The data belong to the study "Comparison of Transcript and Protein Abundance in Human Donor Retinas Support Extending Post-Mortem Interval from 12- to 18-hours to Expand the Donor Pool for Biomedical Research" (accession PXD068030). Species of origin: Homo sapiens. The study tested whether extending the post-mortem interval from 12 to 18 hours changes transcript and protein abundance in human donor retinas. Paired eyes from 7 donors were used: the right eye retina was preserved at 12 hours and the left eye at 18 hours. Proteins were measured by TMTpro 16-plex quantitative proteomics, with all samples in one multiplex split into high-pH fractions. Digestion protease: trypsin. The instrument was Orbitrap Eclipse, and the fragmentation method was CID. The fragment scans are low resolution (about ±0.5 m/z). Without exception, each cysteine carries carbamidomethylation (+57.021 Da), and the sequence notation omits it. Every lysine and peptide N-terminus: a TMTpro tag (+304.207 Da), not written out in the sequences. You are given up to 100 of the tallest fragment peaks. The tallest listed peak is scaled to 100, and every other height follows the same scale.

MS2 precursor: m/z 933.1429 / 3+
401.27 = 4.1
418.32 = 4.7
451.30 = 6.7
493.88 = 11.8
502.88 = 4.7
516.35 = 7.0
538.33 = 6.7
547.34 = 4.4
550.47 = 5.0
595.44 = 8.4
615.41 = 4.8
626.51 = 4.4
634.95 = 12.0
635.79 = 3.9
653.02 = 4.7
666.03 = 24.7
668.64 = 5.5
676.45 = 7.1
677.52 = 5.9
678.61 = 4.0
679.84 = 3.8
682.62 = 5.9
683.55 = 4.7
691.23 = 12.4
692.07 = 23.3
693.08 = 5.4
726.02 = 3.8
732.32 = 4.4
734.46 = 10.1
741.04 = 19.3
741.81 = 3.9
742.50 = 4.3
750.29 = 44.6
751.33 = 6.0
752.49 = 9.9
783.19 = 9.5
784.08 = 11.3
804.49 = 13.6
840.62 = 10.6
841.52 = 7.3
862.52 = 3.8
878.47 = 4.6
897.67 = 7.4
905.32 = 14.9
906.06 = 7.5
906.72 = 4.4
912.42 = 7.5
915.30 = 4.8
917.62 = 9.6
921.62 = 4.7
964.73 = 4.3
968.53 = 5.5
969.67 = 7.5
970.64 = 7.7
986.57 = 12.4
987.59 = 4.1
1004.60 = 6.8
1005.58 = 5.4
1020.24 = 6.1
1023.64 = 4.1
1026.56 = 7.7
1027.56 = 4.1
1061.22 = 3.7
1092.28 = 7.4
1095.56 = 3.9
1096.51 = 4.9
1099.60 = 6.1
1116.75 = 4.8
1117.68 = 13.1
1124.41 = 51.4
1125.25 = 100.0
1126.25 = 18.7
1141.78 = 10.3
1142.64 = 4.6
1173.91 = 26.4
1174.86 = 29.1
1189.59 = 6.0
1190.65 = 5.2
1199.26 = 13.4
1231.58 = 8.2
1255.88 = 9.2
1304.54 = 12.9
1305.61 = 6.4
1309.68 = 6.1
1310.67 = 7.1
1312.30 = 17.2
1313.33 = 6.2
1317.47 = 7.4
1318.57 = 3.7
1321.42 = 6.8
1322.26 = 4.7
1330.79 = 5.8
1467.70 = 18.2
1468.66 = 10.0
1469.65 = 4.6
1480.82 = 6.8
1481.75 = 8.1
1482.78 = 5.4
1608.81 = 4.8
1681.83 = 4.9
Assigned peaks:
401.27: y3
516.35: y4
615.41: y5
752.49: y6
912.42: y7
1026.56: y8
1189.59: y9
595.44: y9++
1304.54: y10
653.02: y10++
1467.70: y11
784.08: y12++
897.67: y14++
418.32: b1
547.34: b2
676.45: b3
804.49: b4
917.62: b5
1004.60: b6
1117.68: b7
1231.58: b8
1330.79: b9
1608.81: b11
1023.64: b14++
1092.28: b15++
1141.78: b16++
1199.26: b17++
1255.88: b18++
1312.30: b19++
986.57: b6-H2O
734.46: y11++ or y6-H2O
1005.58: b6 iso1
1027.56: y8 iso1
1305.61: y10 iso1
1468.66: y11 iso1
Best candidate: LEEQLSINVYDYNCHVDLIR
Posterior probability: 0.99
Modified residues: only the fixed ones | Monoisotopic mass: 2796.4077 Da | Mass error: -0.3 ppm | Backbone bonds with an ion: 19 of 19 | Source protein: Spliceosome associated factor 3, U4/U6 recycling protein (SART3, Q15020) | Location: 101-120 | Species: Homo sapiens | Neutral mass: 2796.407 Da